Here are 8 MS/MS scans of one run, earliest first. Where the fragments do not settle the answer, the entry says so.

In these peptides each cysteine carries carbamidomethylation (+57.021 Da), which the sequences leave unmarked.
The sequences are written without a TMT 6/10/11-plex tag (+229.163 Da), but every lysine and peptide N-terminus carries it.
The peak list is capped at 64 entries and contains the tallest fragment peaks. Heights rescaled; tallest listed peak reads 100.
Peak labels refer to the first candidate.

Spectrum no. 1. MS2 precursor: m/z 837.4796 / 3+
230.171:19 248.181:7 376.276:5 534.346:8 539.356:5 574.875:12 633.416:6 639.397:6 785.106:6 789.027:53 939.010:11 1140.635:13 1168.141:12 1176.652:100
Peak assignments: 230.171 is intact tag | 376.276 is y1 | 534.346 is y3 | 539.356 is y6(2+) | 574.875 is y7(2+) | 633.416 is y4 | 639.397 is y8(2+) | 939.010 is b10(2+)
Candidate peptides: {"KEEEEEEASKVASK via the M+1 peak": "probable, 90%"}
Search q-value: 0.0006 | Protein's organism: Homo sapiens

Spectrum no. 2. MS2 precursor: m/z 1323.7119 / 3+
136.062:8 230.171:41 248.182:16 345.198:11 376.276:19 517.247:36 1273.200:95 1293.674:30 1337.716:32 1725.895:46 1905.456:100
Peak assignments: 230.171 is intact tag | 345.198 is b1 | 376.276 is y1 | 517.247 is b3 | 1273.200 is b15(2+) | 1293.674 is y9 | 1337.716 is b16(2+)
Candidate peptides: {"DGDKPEETQGKAEKDEPGAWEETFK via the M+2 peak": "uncertain, 60%"}

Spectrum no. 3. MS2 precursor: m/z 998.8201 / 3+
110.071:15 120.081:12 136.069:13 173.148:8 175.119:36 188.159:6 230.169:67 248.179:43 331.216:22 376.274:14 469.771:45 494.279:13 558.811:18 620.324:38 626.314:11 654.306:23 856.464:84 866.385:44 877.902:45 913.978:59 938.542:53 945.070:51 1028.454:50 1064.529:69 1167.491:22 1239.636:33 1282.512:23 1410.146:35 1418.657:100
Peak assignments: 175.119 is y1 | 230.169 is intact tag | 331.216 is b1 | 469.771 is y5(2+) | 494.279 is b2 | 620.324 is y7(2+) | 626.314 is a3 | 654.306 is b3 | 856.464 is y9(2+) | 866.385 is b5 | 877.902 is b10(2+) | 913.978 is y10(2+) | 938.542 is y5 | 1028.454 is b12(2+) | 1064.529 is y12(2+) | 1167.491 is b7 | 1239.636 is y7 | 1282.512 is b8
Candidate peptides: {"TYCPDWDDKDWDYGKWR via the M+1 peak": "secure, 99%"}
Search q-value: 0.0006 | Protein's organism: Homo sapiens

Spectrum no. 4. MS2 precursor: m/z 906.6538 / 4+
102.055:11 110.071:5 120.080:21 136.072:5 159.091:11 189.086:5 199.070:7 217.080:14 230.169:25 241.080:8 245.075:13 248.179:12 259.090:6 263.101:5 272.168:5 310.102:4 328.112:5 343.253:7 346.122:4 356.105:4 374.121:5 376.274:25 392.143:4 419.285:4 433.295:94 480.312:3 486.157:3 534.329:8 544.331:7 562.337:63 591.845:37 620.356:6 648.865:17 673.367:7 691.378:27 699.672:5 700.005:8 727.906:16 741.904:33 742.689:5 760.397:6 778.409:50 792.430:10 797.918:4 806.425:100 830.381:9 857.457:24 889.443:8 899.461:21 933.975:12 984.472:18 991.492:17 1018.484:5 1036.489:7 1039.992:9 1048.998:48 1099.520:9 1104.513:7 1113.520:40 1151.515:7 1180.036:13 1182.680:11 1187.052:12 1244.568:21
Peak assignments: 102.055 is imm. E | 110.071 is imm. H | 120.080 is imm. F | 159.091 is imm. W | 189.086 is internal ES-CO | 199.070 is internal ES-H2O | 217.080 is internal ES | 230.169 is intact tag | 241.080 is internal EE-H2O | 245.075 is internal ED | 259.090 is internal EE | 263.101 is internal FD | 328.112 is internal TED-H2O | 343.253 is b1 | 346.122 is internal TED | 376.274 is y1 | 392.143 is internal DEF | 419.285 is b3(2+) | 433.295 is y2 | 480.312 is b2 | 534.329 is b5(2+) | 544.331 is y3-H2O | 562.337 is y3 | 591.845 is b6(2+) | 620.356 is b7(2+) | 648.865 is b8(2+) | 673.367 is y4-H2O | 691.378 is y4 | 741.904 is b9(2+) | 760.397 is y5-H2O | 778.409 is y5 | 797.918 is b10-NH3(2+) | 806.425 is b10(2+) | 889.443 is y6-H2O | 899.461 is b11(2+) | 933.975 is b12-H3PO4(2+) | 991.492 is b13-H3PO4(2+) | 1018.484 is y7-H2O | 1036.489 is y7 | 1048.998 is b14-H3PO4(2+) | 1113.520 is b15-H3PO4(2+) | 1151.515 is y8 | 1182.680 is b6 | 1187.052 is b16-H3PO4(2+) | 1244.568 is b17-H3PO4(2+)
Candidate peptides: {"LHKTEDGGWEWS[Phospho]DDEFDEESEEGK via the M+2 peak": "secure, 99%"}
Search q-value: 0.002 | Protein's organism: Homo sapiens

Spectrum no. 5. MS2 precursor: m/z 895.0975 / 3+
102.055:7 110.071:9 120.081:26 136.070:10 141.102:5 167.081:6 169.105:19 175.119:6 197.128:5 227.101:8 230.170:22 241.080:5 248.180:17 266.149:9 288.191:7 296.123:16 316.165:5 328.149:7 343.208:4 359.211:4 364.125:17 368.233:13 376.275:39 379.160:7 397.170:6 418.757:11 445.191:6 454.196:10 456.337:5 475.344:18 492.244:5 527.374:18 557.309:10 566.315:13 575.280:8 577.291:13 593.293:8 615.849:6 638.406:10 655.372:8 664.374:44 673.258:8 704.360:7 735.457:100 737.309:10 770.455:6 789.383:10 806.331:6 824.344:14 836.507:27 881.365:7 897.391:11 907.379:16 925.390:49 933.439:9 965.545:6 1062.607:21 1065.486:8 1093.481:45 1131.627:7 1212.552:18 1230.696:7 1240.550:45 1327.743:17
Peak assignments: 102.055 is imm. E | 120.081 is imm. F | 197.128 is internal PV | 227.101 is internal PE | 230.170 is intact tag | 316.165 is internal PAF | 328.149 is internal PET | 359.211 is b1 | 364.125 is internal PVS[Phospho] | 368.233 is y4(2+) | 376.275 is y1 | 418.757 is y5(2+) | 475.344 is y2 | 566.315 is y8-H3PO4(2+) | 615.849 is y9-H3PO4(2+) | 638.406 is y3 | 664.374 is y10-H3PO4(2+) | 704.360 is y10-H2O(2+) | 735.457 is y4 | 836.507 is y5 | 965.545 is y6 | 1062.607 is y7 | 1131.627 is y8-H3PO4 | 1230.696 is y9-H3PO4 | 1327.743 is y10-H3PO4
Candidate peptides: {"ESM[Oxidation]CSTPAFPVS[Phospho]PETPYVK via the M+2 peak": "probable, 95%"}
Protein's organism: Homo sapiens

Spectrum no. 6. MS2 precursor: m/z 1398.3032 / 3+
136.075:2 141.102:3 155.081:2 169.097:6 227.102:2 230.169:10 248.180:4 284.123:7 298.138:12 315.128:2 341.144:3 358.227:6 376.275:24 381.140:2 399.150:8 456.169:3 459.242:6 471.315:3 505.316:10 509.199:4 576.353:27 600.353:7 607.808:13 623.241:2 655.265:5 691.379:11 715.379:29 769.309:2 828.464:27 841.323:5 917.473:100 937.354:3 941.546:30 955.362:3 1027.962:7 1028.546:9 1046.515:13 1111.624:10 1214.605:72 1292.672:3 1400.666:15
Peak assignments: 136.075 is imm. Y | 141.102 is internal PA-CO | 155.081 is internal GP | 169.097 is internal PA | 227.102 is internal EP | 230.169 is intact tag | 284.123 is internal PGE | 298.138 is internal EPA | 315.128 is internal QGE | 341.144 is internal GPGE | 358.227 is b1 | 376.275 is y1 | 399.150 is internal PGED | 456.169 is internal PGEDG | 459.242 is y6(2+) | 471.315 is b2 | 505.316 is y2 | 576.353 is y3 | 600.353 is b3 | 607.808 is y9(2+) | 691.379 is y4 | 715.379 is b4 | 828.464 is b5 | 917.473 is y6 | 941.546 is b6 | 1027.962 is y18(2+) | 1046.515 is y7 | 1111.624 is b8-H2O | 1214.605 is y9 | 1400.666 is y11
Candidate peptides: {"QLEDILSTYCVDN[Deamidated]NQGGPGEDGAQGEPAEPEDAEK via the M+1 peak": "outside chance, 30%", "QLEDILSTYCVDNN[Deamidated]QGGPGEDGAQGEPAEPEDAEK via the M+1 peak": "outside chance, 25%", "QLEDILSTYCVDNNQGGPGEDGAQGEPAEPEDAEK via the M+2 peak": "outside chance, 25%", "QLEDILSTYCVDNNQ[Deamidated]GGPGEDGAQGEPAEPEDAEK via the M+1 peak": "outside chance, 10%"}
Either deamidation, or the instrument picked a heavier isotope.
Protein's organism: Homo sapiens

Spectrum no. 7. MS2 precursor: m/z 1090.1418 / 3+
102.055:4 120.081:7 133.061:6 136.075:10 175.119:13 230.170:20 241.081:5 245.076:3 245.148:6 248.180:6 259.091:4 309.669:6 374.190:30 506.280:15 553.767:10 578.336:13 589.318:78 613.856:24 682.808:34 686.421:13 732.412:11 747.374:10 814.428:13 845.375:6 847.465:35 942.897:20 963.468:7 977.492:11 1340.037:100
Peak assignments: 102.055 is imm. E | 120.081 is imm. F | 136.075 is imm. Y | 175.119 is y1 | 230.170 is intact tag | 241.081 is internal EE-H2O | 245.076 is internal ED | 245.148 is y4(2+) | 259.091 is internal EE | 309.669 is y5(2+) | 374.190 is y6(2+) | 553.767 is y9(2+) | 589.318 is b3 | 682.808 is y11(2+) | 747.374 is y6 | 814.428 is b5 | 845.375 is y7-NH3 | 942.897 is y15(2+) | 977.492 is b6
Candidate peptides: {"PFDPQYYEDEFEDEEMLDEEGRTR": "probable, 90%"}
Protein's organism: Homo sapiens

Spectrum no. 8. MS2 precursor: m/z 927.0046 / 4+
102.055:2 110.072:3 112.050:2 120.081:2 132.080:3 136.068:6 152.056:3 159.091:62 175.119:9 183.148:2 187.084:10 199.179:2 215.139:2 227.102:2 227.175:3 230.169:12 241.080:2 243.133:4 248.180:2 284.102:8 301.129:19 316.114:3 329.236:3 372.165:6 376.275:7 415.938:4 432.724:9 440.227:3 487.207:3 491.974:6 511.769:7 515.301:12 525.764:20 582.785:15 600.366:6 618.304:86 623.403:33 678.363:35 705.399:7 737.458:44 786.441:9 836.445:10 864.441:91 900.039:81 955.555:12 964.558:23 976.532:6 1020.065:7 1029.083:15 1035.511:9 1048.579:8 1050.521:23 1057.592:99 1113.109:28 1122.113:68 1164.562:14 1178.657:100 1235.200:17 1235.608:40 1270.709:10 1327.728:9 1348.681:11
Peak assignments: 102.055 is imm. E | 159.091 is imm. W | 175.119 is y1 | 199.179 is internal IL-CO | 215.139 is internal LE-CO | 227.102 is internal EP | 227.175 is internal IL | 230.169 is intact tag | 243.133 is internal LE | 301.129 is internal WN | 316.114 is internal EGE | 329.236 is b1 | 372.165 is internal WNA | 415.938 is y6(3+) | 487.207 is internal WWN | 491.974 is y8(3+) | 515.301 is b3 | 600.366 is y11(3+) | 623.403 is y6(2+) | 678.363 is b4 | 705.399 is y14(3+) | 737.458 is y8(2+) | 836.445 is a5 | 864.441 is b5 | 900.039 is y11(2+) | 955.555 is y12-H2O(2+) | 964.558 is y12(2+) | 1029.083 is y13(2+) | 1048.579 is y14-H2O(2+) | 1050.521 is b6 | 1057.592 is y14(2+) | 1113.109 is y15-H2O(2+) | 1122.113 is y15(2+) | 1164.562 is b7 | 1178.657 is y16(2+) | 1235.200 is y17(2+) | 1235.608 is b8 | 1270.709 is y18(2+) | 1327.728 is y19(2+) | 1348.681 is b9
Candidate peptides: {"VGEYWWNAILEGEEPIDIDKINKER via the M+1 peak": "secure, 99%"}
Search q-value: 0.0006 | Protein's organism: Homo sapiens

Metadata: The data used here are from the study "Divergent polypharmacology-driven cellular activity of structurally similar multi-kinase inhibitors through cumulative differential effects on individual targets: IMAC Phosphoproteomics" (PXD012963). Origin (species): Homo sapiens. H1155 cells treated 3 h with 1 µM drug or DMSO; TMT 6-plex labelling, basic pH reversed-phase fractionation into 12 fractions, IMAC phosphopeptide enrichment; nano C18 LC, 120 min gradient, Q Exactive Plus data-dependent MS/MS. Peptides were generated by digestion with trypsin.